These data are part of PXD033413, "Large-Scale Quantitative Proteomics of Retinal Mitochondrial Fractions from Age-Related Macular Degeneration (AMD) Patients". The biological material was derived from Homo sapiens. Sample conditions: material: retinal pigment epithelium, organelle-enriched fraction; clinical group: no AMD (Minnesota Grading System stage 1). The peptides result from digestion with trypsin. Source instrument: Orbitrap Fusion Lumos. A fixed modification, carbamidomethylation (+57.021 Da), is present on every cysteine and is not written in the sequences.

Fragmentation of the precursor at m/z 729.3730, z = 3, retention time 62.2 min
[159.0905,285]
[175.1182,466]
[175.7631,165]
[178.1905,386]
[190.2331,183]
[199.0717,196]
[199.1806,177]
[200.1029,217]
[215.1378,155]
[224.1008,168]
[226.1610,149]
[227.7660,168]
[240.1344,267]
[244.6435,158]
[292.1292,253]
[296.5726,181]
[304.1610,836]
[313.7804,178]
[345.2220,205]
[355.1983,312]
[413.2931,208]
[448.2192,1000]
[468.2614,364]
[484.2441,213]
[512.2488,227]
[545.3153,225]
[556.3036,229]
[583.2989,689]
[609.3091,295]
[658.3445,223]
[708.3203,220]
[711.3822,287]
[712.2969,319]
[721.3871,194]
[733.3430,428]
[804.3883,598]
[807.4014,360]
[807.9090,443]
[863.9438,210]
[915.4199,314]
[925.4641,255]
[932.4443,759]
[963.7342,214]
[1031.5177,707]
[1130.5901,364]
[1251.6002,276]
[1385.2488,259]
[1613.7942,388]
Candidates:
- GPSAFIPEKEVVQANTVDER - 90%
Chemical formula: C95H152N26O33
Calculated mass: 2185.1015 Da
Explained intensity: 41%
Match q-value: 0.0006
Species: Homo sapiens
Order taken from the database: G1-F5, P7-E10, N15-D18
Fragment matches: y1 = 175.1182, b3-H2O = 224.1008, y2 = 304.1610, internal-PEK = 355.1983, y6 = 733.3430, y7 = 804.3883, y14++ = 807.4014, y14++ 13C = 807.9090, y15++ = 863.9438, y8-NH3 = 915.4199, y8 = 932.4443, y9 = 1031.5177, y10 = 1130.5901, y14 = 1613.7942